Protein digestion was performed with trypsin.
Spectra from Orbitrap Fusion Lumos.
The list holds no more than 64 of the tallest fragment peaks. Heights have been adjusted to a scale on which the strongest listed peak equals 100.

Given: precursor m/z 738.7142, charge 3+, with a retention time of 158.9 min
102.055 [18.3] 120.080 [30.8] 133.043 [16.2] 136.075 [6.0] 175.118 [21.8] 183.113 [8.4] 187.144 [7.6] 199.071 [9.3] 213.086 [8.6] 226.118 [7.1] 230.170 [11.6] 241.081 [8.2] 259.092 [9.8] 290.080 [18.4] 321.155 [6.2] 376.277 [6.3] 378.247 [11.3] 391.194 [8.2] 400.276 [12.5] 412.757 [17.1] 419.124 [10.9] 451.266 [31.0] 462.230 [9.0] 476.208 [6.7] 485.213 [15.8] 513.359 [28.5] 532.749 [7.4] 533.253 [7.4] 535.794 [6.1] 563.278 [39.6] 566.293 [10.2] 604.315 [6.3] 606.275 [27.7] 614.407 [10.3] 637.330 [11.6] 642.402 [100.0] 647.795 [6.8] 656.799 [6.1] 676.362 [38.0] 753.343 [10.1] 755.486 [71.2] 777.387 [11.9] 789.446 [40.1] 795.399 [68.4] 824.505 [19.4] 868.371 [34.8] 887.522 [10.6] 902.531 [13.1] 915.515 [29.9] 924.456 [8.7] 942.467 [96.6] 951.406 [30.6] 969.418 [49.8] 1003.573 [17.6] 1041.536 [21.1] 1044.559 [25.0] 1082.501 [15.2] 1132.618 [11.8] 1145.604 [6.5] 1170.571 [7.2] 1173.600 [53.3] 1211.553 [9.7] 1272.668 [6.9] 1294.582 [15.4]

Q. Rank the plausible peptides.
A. [TMT6plex]-GLLELC[Carbamidomethyl]EEVFGTADLYR
Match probability: 99%

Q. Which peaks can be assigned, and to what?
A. {"immonium E": 102.055, "immonium F": 120.080, "immonium C(cam)": 133.043, "immonium Y": 136.075, "y1": 175.118, "intact tag": 230.170, "internal-EE-H2O": 241.081, "internal-EE": 259.092, "internal-C[Carbamidomethyl]E": 290.080, "y2-NH3": 321.155, "b2": 400.276, "internal-C[Carbamidomethyl]EE": 419.124, "y3": 451.266, "b3": 513.359, "y4": 566.293, "a4": 614.407, "y5": 637.330, "b4": 642.402, "b5": 755.486, "y7-H2O": 777.387, "y7": 795.399, "a6": 887.522, "b6": 915.515, "y8-H2O": 924.456, "y8": 942.467, "y9": 1041.536, "b7": 1044.559, "a8": 1145.604, "y10": 1170.571, "b8": 1173.600, "b9": 1272.668}

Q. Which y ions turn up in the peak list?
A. y1, y3, y4, y5, y7, y8, y9 and y10.

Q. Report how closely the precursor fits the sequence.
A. Error -1.5 ppm vs. calculated m/z 738.7153.

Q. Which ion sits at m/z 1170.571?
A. The m/z 1170.571 peak is y10, meaning the last 10 residues (EVFGTADLYR), charge 1+.